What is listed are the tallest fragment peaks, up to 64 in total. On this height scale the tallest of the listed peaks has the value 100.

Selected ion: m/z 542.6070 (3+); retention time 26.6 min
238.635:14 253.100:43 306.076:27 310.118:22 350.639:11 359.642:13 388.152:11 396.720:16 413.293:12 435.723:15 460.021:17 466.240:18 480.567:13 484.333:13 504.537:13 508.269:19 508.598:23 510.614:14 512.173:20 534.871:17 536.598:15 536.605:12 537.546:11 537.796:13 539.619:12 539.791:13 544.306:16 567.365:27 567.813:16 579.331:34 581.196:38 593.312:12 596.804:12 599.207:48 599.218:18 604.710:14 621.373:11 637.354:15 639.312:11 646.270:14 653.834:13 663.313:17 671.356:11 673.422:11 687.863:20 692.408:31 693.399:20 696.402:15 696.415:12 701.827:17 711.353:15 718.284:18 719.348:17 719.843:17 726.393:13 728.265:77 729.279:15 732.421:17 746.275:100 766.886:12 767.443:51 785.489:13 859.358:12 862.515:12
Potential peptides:
  DHGSDSFLAEHKLLG (confidence 0.99)
Modified residues: none
Formula: C71H108N20O24
Calculated monoisotopic mass: 1624.7845 Da
Explained intensity: 41%
Bond coverage: 8 of 14
Organism: Mus musculus
Measured neutral mass: 1624.799 Da
What each peak is:
238.635 14 unknown
253.100 43 unknown
306.076 27 unknown
310.118 22 b3
350.639 11 unknown
359.642 13 unknown
388.152 11 unknown
396.720 16 unknown
413.293 12 unknown
435.723 15 unknown
460.021 17 unknown
466.240 18 internal AEHK
480.567 13 unknown
484.333 13 unknown
504.537 13 unknown
508.269 19 unknown
508.598 23 unknown
510.614 14 unknown
512.173 20 b5
534.871 17 unknown
536.598 15 p-H2O^3
536.605 12 unknown
537.546 11 unknown
537.796 13 unknown
539.619 12 unknown
539.791 13 unknown
544.306 16 unknown
567.365 27 y5
567.813 16 unknown
579.331 34 unknown
581.196 38 b6-H2O
593.312 12 unknown
596.804 12 unknown
599.207 48 b6
599.218 18 unknown
604.710 14 unknown
621.373 11 unknown
637.354 15 unknown
639.312 11 unknown
646.270 14 unknown
653.834 13 unknown
663.313 17 unknown
671.356 11 unknown
673.422 11 unknown
687.863 20 unknown
692.408 31 unknown
693.399 20 unknown
696.402 15 y6
696.415 12 unknown
701.827 17 unknown
711.353 15 unknown
718.284 18 a7
719.348 17 b13^2
719.843 17 b13^2+i
726.393 13 unknown
728.265 77 b7-H2O
729.279 15 unknown
732.421 17 unknown
746.275 100 b7
766.886 12 b14-H2O^2
767.443 51 y7
785.489 13 unknown
859.358 12 b8
862.515 12 y8-H2O

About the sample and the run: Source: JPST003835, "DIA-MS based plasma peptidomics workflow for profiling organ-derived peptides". The sample originates from Mus musculus. Experimental condition: material: liver; extract: endogenous peptide extract. A protease was not used on the sample before the peptides were measured. Spectra from timsTOF HT.